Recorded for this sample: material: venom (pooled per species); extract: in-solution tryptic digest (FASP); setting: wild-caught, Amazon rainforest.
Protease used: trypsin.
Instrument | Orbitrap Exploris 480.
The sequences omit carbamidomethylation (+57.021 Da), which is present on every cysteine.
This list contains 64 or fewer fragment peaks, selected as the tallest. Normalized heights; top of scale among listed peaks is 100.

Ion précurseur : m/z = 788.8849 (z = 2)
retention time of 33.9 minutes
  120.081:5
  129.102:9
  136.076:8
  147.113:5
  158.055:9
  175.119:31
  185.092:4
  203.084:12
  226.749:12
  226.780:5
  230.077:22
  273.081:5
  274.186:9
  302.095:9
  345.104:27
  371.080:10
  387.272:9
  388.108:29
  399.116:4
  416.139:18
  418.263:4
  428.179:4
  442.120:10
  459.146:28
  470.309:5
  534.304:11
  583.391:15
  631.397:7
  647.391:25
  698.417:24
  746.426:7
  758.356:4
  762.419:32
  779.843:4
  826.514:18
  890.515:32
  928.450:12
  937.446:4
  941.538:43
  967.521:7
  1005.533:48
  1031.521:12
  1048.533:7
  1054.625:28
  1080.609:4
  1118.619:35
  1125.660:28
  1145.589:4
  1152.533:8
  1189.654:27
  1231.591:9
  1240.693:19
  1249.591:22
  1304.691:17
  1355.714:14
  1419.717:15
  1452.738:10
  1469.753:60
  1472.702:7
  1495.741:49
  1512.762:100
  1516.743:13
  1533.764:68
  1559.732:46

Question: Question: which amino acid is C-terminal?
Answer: Arginine (R).

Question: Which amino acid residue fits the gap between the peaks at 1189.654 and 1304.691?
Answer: The gap comes to 115.037. The residue that fits is aspartate (D), residue mass 115.027.

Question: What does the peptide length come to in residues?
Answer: 13 residues in total.

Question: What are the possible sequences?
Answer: (+43.01)-NDDALDKDLM(+15.99)LVR
Match confidence: 85%
Runners-up: nothing close

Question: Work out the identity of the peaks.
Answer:
* 175.119 = y(1)
* 274.186 = y(2)
* 387.272 = y(3)
* 534.304 = y(4)
* 647.391 = y(5)
* 762.419 = y(6)
* 890.515 = y(7)
* 1005.533 = y(8)
* 1118.619 = y(9)
* 1189.654 = y(10)
* 1304.691 = y(11)
* 1419.717 = y(12)
* 158.055 = b(1)
* 273.081 = b(2)
* 388.108 = b(3)
* 459.146 = b(4)
* 470.309 = y(4)-CH4SO
* 583.391 = y(5)-CH4SO
* 698.417 = y(6)-CH4SO
* 826.514 = y(7)-CH4SO
* 941.538 = y(8)-CH4SO
* 1054.625 = y(9)-CH4SO
* 1125.660 = y(10)-CH4SO
* 1240.693 = y(11)-CH4SO
* 1355.714 = y(12)-CH4SO
* 371.080 = b(3)-NH3
* 442.120 = b(4)-NH3
* 302.095 = DDA internal